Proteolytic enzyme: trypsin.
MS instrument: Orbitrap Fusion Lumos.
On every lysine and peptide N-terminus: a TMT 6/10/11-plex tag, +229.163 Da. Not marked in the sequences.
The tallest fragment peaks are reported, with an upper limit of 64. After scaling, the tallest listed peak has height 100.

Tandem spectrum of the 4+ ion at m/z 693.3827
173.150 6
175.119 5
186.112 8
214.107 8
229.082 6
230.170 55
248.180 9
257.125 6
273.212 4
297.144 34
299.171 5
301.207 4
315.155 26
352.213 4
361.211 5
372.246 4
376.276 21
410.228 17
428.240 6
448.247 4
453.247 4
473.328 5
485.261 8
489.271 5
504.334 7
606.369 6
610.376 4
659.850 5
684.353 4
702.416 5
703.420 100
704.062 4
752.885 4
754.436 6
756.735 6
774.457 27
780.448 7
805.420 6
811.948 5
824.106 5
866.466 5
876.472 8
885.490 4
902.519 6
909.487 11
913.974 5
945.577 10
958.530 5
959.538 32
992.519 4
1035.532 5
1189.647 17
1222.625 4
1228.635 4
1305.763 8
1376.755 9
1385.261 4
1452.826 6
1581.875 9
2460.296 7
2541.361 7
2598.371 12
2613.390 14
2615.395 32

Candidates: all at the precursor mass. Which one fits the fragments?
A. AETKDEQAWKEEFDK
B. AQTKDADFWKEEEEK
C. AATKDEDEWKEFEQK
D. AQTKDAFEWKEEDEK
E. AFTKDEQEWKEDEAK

Choose C, AATKDEDEWKEFEQK. How many b and y ions does each candidate match? 3 for A, 3 for B, 13 for C, 3 for D and 3 for E.

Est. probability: 0.99
Ions assigned: cleaved tag at 230.170, a1 at 273.212, b1 at 301.207, b2 at 372.246, y1 at 376.276, y2 at 504.334, b8++ at 659.850, b9++ at 752.885, y4 at 780.448, y14+++ at 824.106, y5 at 909.487, b5 at 945.577, b7 at 1189.647, y7 at 1452.826, y8 at 1581.875